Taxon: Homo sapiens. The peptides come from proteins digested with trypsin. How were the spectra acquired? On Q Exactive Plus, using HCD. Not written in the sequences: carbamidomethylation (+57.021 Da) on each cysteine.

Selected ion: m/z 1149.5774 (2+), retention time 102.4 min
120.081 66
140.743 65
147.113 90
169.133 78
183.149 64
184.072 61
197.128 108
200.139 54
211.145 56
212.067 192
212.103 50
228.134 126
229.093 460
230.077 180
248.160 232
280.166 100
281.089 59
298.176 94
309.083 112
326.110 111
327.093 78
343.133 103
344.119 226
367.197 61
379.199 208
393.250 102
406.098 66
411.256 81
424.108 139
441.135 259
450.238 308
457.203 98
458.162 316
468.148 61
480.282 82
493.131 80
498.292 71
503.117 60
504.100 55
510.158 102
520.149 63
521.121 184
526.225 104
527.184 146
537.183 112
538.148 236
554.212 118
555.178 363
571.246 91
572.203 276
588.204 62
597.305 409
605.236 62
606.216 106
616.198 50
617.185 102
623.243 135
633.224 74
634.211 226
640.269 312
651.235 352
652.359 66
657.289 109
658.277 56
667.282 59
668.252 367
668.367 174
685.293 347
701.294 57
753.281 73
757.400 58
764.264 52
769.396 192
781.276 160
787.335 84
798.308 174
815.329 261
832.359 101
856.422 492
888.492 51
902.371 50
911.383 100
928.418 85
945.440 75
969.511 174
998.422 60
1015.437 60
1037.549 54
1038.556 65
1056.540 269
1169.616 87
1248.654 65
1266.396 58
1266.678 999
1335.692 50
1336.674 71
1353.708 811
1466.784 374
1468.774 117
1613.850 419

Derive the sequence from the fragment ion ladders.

The neutral mass of the precursor (m/z 1149.5774, 2+) is 2297.140 Da.

y-ion series, C-terminus onward, starting at 19.018 (water plus a proton):
y1 147.113: +128.095 = K
y2 248.160: +101.047 = T
y3 379.199: +131.039 = M
y4 450.238: +71.039 = A
y5 597.305: +147.067 = F
y7 769.396: +172.091 = a gap consistent with A + T
y8 856.422: +87.026 = S
y9 969.511: +113.089 = L/I
y10 1056.540: +87.029 = S
y11 1169.616: +113.076 = L/I
y12 1266.678: +97.062 = P
y13 1353.708: +87.030 = S
y14 1466.784: +113.076 = L/I
y15 1613.850: +147.066 = F
Intact peptide (MH+) less the final y ion: 684.30 = a stretch of undetermined residues

b fragments, read from the N-terminus, starting with one proton (1.007):
b2 229.093: +228.086 = a gap consistent with M + P, or N + N
b3 343.133: +114.040 = N
b4 458.162: +115.029 = D
b5 572.203: +114.041 = N
b6 685.293: +113.090 = L/I
b7 832.359: +147.066 = F
b8 945.440: +113.081 = L/I

Together the steps give (228.086 Da)NDNLFLSPLSLS(172.091 Da)FAMTK, with each open stretch written as its mass. L = Leu or Ile.

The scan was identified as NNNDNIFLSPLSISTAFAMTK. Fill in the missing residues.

The gap of 228.086 is NN, calculated 228.086.
The gap of 172.091 is TA, calculated 172.085.
The peptide's calculated mass is 2297.136 Da.

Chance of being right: 99%
Matched peaks: 1266.678 (y12), 1353.708 (y13), 856.422 (y8), 229.093 (b2), 1613.850 (y15), 597.305 (y5), 1466.784 (y14), 555.178 (b5-NH3), 685.293 (b6), 458.162 (b4), 450.238 (y4), 572.203 (b5), 1056.540 (y10), 815.329 (b7-NH3), 441.135 (b4-NH3), 248.160 (y2), 344.119 (internal NND), 379.199 (y3), 212.067 (b2-NH3), 769.396 (y7), 230.077 (internal ND), 969.511 (y9), 228.134 (internal NI), 326.110 (b3-NH3), 343.133 (b3), 832.359 (b7), 280.166 (internal LSP-H2O), 457.203 (internal NDNI), 298.176 (internal LSP), 147.113 (y1), 1169.616 (y11), 928.418 (b8-NH3), 411.256 (internal LSPL), 945.440 (b8), 1336.674 (y13-NH3), 498.292 (internal PLSIS), 120.081 (immonium F), 1248.654 (y12-H2O), 183.149 (internal PL-CO), 1015.437 (b9-NH3), 667.282 (b6-H2O), 211.145 (internal PL), 200.139 (internal NI-CO), 1335.692 (y13-H2O)